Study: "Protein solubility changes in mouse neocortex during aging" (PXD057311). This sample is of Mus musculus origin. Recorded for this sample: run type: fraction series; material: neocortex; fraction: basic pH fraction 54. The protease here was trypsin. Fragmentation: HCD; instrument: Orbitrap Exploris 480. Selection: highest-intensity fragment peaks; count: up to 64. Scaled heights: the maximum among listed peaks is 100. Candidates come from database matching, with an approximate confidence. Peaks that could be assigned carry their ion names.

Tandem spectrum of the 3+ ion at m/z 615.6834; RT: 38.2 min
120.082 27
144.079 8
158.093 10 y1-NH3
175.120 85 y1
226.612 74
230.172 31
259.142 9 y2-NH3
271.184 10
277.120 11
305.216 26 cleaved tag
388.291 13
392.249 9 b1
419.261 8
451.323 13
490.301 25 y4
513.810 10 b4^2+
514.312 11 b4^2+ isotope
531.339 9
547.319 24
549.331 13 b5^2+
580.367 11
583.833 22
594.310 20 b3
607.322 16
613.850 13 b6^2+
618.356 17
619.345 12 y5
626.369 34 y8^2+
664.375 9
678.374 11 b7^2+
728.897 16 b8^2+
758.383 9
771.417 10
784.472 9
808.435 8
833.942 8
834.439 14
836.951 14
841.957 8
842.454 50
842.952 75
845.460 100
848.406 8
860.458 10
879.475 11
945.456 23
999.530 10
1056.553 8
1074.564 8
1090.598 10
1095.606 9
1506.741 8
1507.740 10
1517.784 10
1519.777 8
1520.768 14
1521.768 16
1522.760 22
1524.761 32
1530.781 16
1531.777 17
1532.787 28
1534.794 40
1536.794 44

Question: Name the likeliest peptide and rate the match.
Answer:
  (tmtpro)-SSDK(tmtpro)AEETLTR: very strong, 99%